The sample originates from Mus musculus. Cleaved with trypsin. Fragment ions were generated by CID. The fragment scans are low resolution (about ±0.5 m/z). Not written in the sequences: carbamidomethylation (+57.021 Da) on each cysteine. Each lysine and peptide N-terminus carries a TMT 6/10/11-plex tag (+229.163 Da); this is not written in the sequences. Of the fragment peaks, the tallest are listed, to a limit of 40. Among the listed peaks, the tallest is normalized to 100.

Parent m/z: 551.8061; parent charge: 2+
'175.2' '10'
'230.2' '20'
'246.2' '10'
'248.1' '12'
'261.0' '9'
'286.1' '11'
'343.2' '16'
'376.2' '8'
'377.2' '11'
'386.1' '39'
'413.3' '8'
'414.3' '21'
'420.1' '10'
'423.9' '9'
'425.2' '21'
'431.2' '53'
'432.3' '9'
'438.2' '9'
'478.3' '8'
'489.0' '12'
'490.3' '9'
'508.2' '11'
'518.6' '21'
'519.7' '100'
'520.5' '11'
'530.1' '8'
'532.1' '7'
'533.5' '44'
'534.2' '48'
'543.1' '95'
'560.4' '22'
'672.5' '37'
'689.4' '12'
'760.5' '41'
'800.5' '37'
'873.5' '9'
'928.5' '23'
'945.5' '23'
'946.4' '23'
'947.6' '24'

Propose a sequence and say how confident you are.
LAEEQQR - very strong

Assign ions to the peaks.
m/z 543.1: p-H2O++
m/z 431.2: y3+
m/z 760.5: y6+
m/z 800.5: b5+
m/z 672.5: b4+
m/z 928.5: b6+
m/z 560.4: y4+
m/z 414.3: b2+
m/z 343.2: b1+
m/z 689.4: y5+
m/z 286.1: y2-NH3+
m/z 175.2: y1+
m/z 432.3: y3+ 13C
m/z 413.3: y3-H2O+

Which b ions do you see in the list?
b1, b2, b4, b5 and b6.